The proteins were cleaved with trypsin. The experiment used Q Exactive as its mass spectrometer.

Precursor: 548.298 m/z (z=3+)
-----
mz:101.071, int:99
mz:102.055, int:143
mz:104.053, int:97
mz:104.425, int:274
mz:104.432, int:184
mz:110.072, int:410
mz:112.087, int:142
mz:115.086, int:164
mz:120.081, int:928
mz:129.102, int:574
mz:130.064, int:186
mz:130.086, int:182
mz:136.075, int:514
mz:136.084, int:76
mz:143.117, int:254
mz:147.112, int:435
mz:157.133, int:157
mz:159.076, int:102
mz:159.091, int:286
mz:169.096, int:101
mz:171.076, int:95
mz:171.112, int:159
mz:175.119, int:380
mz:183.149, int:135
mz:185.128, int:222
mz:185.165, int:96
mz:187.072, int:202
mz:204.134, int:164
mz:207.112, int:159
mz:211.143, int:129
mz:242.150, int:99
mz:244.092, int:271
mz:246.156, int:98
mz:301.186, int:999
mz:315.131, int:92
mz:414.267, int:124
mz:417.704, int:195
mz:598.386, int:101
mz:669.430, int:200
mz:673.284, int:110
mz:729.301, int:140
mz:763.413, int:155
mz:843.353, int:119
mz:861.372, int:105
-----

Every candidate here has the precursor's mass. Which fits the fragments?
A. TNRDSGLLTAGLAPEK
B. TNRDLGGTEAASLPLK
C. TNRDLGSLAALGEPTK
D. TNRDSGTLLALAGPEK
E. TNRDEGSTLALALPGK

(E)

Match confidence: near certain
Ions assigned: 102.055 Imm-E, 112.087 Imm-R-NH3, 129.102 y1-H2O, 130.086 y1-NH3, 147.112 y1, 204.134 y2, 301.186 y3, 414.267 y4, 598.386 y6, 669.430 y7, 673.284 b6, 843.353 b8-H2O, 861.372 b8